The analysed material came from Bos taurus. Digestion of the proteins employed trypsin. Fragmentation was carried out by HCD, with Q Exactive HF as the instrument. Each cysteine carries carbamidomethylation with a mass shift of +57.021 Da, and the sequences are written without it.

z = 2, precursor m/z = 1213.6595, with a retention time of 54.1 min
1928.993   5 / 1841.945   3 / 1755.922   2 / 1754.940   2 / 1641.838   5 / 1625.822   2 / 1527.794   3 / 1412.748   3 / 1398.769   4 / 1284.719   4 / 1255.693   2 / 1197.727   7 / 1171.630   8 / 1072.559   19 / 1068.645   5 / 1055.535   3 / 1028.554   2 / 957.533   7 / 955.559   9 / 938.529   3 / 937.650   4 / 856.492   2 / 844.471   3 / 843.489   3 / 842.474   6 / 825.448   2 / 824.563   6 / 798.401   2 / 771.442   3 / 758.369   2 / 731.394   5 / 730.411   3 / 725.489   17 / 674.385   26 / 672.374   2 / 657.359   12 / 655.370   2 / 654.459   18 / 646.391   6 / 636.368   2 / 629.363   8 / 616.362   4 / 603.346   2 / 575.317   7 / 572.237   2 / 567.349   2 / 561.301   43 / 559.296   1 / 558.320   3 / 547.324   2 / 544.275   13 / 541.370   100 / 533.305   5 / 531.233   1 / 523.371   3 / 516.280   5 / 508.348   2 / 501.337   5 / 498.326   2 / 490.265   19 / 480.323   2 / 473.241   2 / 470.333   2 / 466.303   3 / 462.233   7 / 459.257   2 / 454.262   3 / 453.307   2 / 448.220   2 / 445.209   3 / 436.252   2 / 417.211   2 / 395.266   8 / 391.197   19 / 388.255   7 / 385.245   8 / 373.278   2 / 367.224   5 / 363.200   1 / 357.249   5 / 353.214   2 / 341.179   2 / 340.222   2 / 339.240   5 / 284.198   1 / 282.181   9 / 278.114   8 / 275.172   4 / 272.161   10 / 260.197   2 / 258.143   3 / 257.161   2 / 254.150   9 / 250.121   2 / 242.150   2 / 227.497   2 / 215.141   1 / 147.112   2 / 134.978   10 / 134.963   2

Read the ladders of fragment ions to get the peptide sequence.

Given a precursor m/z of 1213.6595 and a charge of 2+, the neutral mass equals 2425.304 Da.

y series, read from the C-terminus, starting from water plus a proton (19.018):
y1 147.112: +128.094 = K
y2 275.172: +128.060 = Q
y3 388.255: +113.083 = L/I
y4 501.337: +113.082 = L/I
y5 616.362: +115.025 = D
y6 730.411: +114.049 = N
y7 843.489: +113.078 = L/I
y8 957.533: +114.044 = N
y9 1072.559: +115.026 = possibly D
y10 1171.630: +99.071 = V
y11 1284.719: +113.089 = L/I
y12 1398.769: +114.050 = N
y13 1527.794: +129.025 = E
y14 1641.838: +114.044 = N
y15 1754.940: +113.102 = L/I
y17 1928.993: +174.053 = possibly S + S
Last y ion to whole peptide (MH+): 497.32 = unidentified residues

b series, read from the N-terminus, starting from a proton (1.007):
b(n) 272.161: +271.154 = unidentified residues
b(n) 385.245: +113.084 = L/I
b(n) 498.326: +113.081 = L/I
b(n) 1028.554: +530.228 = unidentified residues
b(n) 1255.693: +227.139 = a gap consistent with A + R, or L/I + N, or Q + V

Together the steps give [gap 271.154]LL[gap 174.053]LNENLV[gap 115.026]NLNDLLQK, with each open stretch written as its mass. Mass does not tell L from I, so L stands for either.

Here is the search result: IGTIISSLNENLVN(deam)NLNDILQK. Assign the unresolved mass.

271.154: IGT, 271.153 by calculation
174.053: SS, 174.064 by calculation
115.026: N(deam), 115.027 by calculation
The peptide's calculated mass is 2425.306 Da.

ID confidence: 85%
Other candidates: IGTIISSLNENLVNNLN(deam)DILQK (confidence 10%)
Annotated peaks for the leading candidate:
147.112	y1
254.150	b3-H2O
257.161	y2-H2O
258.143	y2-NH3
272.161	b3
275.172	y2
357.249	a4
385.245	b4
388.255	y3
470.333	a5
480.323	b5-H2O
498.326	b5
501.337	y4
567.349	b6-H2O
616.362	y5
730.411	y6
843.489	y7
957.533	y8
1028.554	b10
1055.535	y9-NH3
1072.559	y9
1171.630	y10
1255.693	b12
1284.719	y11
1398.769	y12
1527.794	y13
1641.838	y14
1754.940	y15
1841.945	y16
1928.993	y17